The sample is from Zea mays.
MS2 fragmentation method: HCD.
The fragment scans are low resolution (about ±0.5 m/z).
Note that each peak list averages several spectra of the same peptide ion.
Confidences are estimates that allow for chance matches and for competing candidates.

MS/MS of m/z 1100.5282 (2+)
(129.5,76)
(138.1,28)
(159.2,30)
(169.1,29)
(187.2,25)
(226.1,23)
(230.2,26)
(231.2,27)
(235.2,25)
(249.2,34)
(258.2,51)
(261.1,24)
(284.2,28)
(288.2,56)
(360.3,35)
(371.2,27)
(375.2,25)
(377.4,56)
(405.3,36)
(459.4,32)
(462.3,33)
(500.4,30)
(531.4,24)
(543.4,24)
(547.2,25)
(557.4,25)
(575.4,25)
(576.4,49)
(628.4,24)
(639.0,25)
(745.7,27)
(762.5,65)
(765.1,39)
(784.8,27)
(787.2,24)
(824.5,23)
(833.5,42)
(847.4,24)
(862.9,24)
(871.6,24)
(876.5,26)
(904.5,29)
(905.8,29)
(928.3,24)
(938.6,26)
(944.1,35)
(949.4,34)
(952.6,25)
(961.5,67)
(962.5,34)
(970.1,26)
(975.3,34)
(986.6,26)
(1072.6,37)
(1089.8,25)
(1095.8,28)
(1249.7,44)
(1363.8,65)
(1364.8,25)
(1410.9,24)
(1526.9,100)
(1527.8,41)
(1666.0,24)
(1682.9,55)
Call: FTGVLGVYNC[Carbamidomethyl]QGAAWNSVEK 99%
Molecular formula: C98H146N26O30S
Explained intensity: 47%
Cleavages seen: 15 of 19
Order taken from the database: F1-T2, G3-V4, V18-K20
Peaks accounted for:
y13 1526.9
y9 961.5
y12 1363.8
y6 762.5
a4 377.4
b3-18 288.2
y15 1682.9
y5 576.4
y11 1249.7
y7 833.5
y13+i 1527.8
b4 405.3
y9+i 962.5
b2 249.2
y4 462.3
b5-18 500.4
immonium W 159.2
y8 904.5
b2-18 231.2
y12+i 1364.8
b6-18 557.4
y10 1089.8
y3 375.2
b6 575.4